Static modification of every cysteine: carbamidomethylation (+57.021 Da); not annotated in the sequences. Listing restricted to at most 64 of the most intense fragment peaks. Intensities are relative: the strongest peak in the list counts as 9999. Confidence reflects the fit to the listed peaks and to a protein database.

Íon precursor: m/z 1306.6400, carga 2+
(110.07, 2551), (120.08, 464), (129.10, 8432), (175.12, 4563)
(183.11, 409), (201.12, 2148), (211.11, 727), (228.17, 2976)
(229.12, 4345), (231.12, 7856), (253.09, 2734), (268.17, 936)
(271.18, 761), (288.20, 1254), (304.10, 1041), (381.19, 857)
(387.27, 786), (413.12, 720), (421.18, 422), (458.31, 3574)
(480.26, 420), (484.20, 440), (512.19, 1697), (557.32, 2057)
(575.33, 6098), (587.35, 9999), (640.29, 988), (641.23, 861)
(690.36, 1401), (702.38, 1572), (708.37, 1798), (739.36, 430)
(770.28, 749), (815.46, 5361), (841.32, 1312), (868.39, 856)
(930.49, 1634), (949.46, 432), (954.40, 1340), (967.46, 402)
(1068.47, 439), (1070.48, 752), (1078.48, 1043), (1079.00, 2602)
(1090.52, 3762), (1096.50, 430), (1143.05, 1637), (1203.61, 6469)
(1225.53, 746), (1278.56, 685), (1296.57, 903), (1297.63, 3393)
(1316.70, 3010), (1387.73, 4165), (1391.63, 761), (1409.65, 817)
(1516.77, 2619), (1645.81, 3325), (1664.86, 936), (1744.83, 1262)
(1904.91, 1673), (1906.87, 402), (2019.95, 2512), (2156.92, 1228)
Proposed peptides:
1. EVVKHDCVEEAILCDIDEAVIR (99%)
Mods: only the fixed ones
Molecular formula: C110H182N30O39S2
Precursor mass error: +1.2 ppm
Intensity explained: 73%
Organism: Neurospora crassa
Observed mass: 2611.265 Da
Order not shown by the fragments: E1-V2
Annotated peaks: 175.12 y1, 288.20 y2, 387.27 y3, 458.31 y4, 587.35 y5, 702.38 y6, 815.46 y7, 930.49 y8, 1090.52 y9, 1203.61 y10, 1316.70 y11, 1387.73 y12, 1516.77 y13, 1645.81 y14, 1904.91 y16, 2019.95 y17, 1079.00 y18^2+, 1143.05 y19^2+, 229.12 b2, 708.37 b6, 868.39 b7, 967.46 b8, 1096.50 b9, 271.18 y2-NH3, 1070.48 y18-NH3^2+, 211.11 b2-H2O, 575.33 b5-H2O, 690.36 b6-H2O, 949.46 b8-H2O, 640.29 b11-NH3^2+, 201.12 a2, 1297.63 precursor-H2O^2+, 228.17 internal VK, 253.09 internal HD, 381.19 internal KHD, 413.12 internal HDC, 480.26 internal VKHD, 512.19 internal HDCV, 110.07 Imm-H

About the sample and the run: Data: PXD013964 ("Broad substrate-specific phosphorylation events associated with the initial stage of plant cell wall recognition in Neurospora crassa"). Sampled organism(s): Neurospora crassa. Sample details: strain: FGSC 2489; genotype: wild type; medium: Vogel's salts, pre-grown on 2% sucrose; treatment: D-galacturonic acid + L-rhamnose; dose: 1 mM each; time: 2 minute. Enzymatic digestion was performed using trypsin. MS used: Q Exactive.